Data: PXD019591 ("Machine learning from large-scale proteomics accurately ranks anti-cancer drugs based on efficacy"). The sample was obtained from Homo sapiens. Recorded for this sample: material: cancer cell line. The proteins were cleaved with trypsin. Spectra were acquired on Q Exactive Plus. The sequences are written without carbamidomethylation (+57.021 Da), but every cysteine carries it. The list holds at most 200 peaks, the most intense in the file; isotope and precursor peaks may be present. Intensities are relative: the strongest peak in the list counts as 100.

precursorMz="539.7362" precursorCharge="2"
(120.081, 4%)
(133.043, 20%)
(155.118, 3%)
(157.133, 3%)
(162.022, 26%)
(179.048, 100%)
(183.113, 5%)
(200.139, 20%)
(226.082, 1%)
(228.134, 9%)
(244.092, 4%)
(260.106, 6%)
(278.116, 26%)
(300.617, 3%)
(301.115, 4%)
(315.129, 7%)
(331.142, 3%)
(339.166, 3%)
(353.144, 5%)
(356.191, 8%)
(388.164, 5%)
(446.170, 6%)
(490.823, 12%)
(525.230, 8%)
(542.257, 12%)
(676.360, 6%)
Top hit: NLQDAMQVC [0.99]
Mods: only the fixed ones | Elemental formula: C42H71N13O16S2 | Calculated monoisotopic mass: 1077.4583 Da | Cleavages seen: 5 of 8 | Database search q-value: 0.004 | Source protein: T-complex protein 1 subunit gamma (CCT3, P49368) | Position in protein: 390-398 | Species: Homo sapiens | Observed mass: 1077.458 Da | Peptide ends: one end was not made by the enzyme | Stretches of unproven order: N1-L2, D4-A5, M6-Q7
Labelled peaks:
ion	m/z
y(1)	179.048
y(2)	278.116
b(2)	228.134
b(3)	356.191
b(5)	542.257
y(2)-H2O	260.106
y(3)-H2O	388.164
b(3)-NH3	339.166
b(5)-NH3	525.230
a(2)	200.139
int. QD	244.092
int. QDA	315.129
int. AMQ	331.142
int. QDAM	446.170
Imm-C(cam)	133.043